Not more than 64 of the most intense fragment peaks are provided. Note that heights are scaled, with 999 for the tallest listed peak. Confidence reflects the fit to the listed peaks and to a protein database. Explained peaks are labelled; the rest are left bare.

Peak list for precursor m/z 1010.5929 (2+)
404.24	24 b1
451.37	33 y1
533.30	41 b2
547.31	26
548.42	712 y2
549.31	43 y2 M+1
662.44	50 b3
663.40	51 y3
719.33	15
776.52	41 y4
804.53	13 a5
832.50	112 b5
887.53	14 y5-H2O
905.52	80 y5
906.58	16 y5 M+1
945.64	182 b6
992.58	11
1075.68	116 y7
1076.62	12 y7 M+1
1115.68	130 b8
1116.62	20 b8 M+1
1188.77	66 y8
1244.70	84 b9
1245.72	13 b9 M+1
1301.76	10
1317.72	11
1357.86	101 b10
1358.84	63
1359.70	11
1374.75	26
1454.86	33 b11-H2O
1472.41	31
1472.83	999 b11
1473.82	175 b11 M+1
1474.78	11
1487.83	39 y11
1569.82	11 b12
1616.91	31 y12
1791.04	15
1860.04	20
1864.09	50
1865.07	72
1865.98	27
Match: (tmtpro)-VEEGLLGIELDPK(tmtpro)
Reliability: 0.99
Runners-up: n/a
Mods: a TMTpro tag on the N-terminus and a TMTpro tag on K13 | Calculated monoisotopic mass: 2019.1749 Da | Mass error: -1.8 ppm | Intensity explained: 89% | Backbone bonds with an ion: 10 of 12 | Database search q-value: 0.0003 | Source protein: Cytochrome (KY5_7053c, A0A291QK38) | Protein's organism: Streptomyces formicae | Neutral mass: 2019.171 Da

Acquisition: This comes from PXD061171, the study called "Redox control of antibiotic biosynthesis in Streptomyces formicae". The sample is from Streptomyces formicae. The enzyme used for digestion was trypsin. The instrument in this experiment was Orbitrap Eclipse; ions were fragmented by CID. The fragment scans are low resolution (about ±0.5 m/z).